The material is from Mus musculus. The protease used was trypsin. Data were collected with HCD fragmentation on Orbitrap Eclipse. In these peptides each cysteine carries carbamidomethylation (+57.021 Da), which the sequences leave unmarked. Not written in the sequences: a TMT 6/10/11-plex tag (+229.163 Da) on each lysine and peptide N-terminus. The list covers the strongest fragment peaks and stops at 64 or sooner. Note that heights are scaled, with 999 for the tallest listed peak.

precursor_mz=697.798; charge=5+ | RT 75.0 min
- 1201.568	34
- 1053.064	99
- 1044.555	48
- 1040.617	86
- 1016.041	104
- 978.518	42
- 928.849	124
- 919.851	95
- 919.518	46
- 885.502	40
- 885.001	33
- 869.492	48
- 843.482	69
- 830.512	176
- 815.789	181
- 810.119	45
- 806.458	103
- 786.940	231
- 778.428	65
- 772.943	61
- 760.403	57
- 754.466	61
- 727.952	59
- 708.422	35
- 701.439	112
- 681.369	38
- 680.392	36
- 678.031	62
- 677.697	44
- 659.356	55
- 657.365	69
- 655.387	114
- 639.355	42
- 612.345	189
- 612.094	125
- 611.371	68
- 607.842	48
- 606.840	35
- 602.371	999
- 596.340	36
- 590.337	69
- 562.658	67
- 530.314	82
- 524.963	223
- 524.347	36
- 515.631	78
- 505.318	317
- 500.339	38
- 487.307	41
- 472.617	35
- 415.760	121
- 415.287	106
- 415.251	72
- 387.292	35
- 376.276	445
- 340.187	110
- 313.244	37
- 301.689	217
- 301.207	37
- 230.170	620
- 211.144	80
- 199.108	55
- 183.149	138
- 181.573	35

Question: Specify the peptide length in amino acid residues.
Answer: Residues: 22.

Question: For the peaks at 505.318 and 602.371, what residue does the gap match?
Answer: The peaks are 97.053 apart, matching proline (P) with residue mass 97.053.

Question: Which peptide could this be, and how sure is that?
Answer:
#1 KQDNRETIELTEDGKPLEVPEK (99%)

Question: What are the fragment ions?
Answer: {"602.371": "y(3)", "230.170": "whole tag", "376.276": "y(1)", "505.318": "y(2)", "786.940": "b(9) 2+", "524.963": "b(9) 3+", "301.689": "y(3) 2+", "815.789": "b(15) 3+", "830.512": "b(3)", "183.149": "internal PL-CO", "928.849": "b(18) 3+", "415.760": "b(3) 2+", "701.439": "y(4)", "340.187": "internal PLE", "415.287": "internal GK", "1016.041": "b(13) 2+", "1040.617": "y(7)", "530.314": "internal DGK", "211.144": "internal PL", "843.482": "b(10) 2+", "657.365": "b(7)-NH3 2+", "562.658": "b(10) 3+", "778.428": "b(9)-NH3 2+", "678.031": "b(13) 3+ iso1", "727.952": "y(9) 2+", "659.356": "internal EDGK", "1044.555": "b(14) 2+", "677.697": "b(13) 3+", "639.355": "b(12) 3+", "487.307": "y(2)-H2O", "885.502": "b(11)-NH3 2+", "596.340": "b(11) 3+", "606.840": "b(6)-NH3 2+", "387.292": "internal GK-CO", "885.001": "b(11)-H2O 2+"}

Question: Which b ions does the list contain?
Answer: b3, b9, b10, b11, b12, b13, b14, b15 and b18.